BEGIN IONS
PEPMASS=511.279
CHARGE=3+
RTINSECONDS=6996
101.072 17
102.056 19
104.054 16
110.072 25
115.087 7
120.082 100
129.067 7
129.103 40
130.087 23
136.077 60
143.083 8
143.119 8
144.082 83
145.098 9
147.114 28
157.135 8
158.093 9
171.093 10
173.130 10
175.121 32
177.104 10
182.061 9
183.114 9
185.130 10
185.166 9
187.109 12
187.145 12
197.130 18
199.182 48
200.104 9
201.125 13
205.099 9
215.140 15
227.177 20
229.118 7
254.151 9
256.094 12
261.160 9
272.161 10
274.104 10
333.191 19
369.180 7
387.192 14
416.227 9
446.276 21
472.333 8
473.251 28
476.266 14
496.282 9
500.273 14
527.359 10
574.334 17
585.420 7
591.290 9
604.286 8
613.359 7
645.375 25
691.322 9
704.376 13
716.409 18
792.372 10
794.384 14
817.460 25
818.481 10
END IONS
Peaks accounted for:
175.121 → y1
416.227 → y4
473.251 → y5
604.286 → y6
691.322 → y7
792.372 → y8
158.093 → y1-NH3
200.104 → y4-NH3²⁺
496.282 → b5-H2O
102.056 → a1
215.140 → a2
104.054 → imm M
Best candidate: EIASILLTSMGPSGR - 0.90
Modified residues: none | Chemical formula: C65H114N18O22S | Theoretical neutral mass: 1530.8076 Da | Matched intensity: 16% | Stretches of unproven order: E1-L7, P12-G14
Probable co-eluting peptide: ILDSALVTAAQLASR [z=3] - b2 227.177, y3 333.191, y4 446.276, b5 500.273, y5 574.334, b6 613.359, y6 645.375, y7 716.409, y8 817.460

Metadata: Sampled organism(s): Candida albicans. Experimental condition: material: isolated mitochondria; extract: FASP trypsin digest. Digested with trypsin. Data were collected with HCD fragmentation on LTQ Orbitrap Elite.